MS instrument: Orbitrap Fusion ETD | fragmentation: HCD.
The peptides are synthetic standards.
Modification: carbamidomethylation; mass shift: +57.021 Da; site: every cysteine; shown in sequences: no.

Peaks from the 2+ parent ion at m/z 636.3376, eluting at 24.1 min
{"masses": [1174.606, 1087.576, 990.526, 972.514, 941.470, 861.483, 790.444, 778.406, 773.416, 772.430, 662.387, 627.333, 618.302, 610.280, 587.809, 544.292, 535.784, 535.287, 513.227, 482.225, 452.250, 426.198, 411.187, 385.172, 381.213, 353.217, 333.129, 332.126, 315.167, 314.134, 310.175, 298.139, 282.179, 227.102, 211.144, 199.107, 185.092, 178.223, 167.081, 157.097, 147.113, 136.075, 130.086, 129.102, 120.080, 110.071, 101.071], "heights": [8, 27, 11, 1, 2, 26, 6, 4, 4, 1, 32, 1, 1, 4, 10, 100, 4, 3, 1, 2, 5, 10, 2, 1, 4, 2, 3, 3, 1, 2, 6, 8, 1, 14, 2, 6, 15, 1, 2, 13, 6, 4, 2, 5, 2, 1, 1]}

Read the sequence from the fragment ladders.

The neutral mass of the precursor (m/z 636.3376, 2+) is 1270.661 Da.

y ladder (C-terminus first), start = water + proton (19.018):
y1 147.113: +128.095 = K
y2 310.175: +163.062 = Y
y3 381.213: +71.038 = A
y4 452.250: +71.037 = A
y6 662.387: +210.137 = possibly L/I + P
y7 790.444: +128.057 = Q
y8 861.483: +71.039 = A
y9 990.526: +129.043 = E
y10 1087.576: +97.050 = P
y11 1174.606: +87.030 = S
From: last y ion; to: whole peptide (MH+); difference: 97.06 = P

With a proton (1.007) as the starting point, the b ladder from the N-terminus reads:
b2 185.092: +184.085 = possibly P + S
b4 411.187: +226.095 = possibly E + P
b5 482.225: +71.038 = A
b6 610.280: +128.055 = Q

These steps get as far as PSPEAQ<210.137>AAYK, leaving the gaps open.

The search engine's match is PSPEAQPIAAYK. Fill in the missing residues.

- PI: calculated 210.137, observed 210.137
Whole peptide: calculated 1270.656 Da, measured 1270.661.

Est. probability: 99%
Peak labels: immonium Q (101.071); y1-H2O (129.102); y1-NH3 (130.086); immonium Y (136.075); y1 (147.113); a2 (157.097); b2-H2O (167.081); b2 (185.092); PE-CO internal (199.107); PI internal (211.144); PE internal (227.102); PIA internal (282.179); PEA internal (298.139); y2 (310.175); SPE internal (314.134); PIAA internal (353.217); y3 (381.213); SPEA internal (385.172); b4 (411.187); PEAQ internal (426.198); y4 (452.250); b5 (482.225); y10-H2O^2 (535.287); y10-NH3^2 (535.784); y10^2 (544.292); y11^2 (587.809); b6 (610.280); precursor-H2O^2 (627.333); y6 (662.387); y7-NH3 (773.416); y7 (790.444); y8 (861.483); y9-H2O (972.514); y9 (990.526); y10 (1087.576); y11 (1174.606)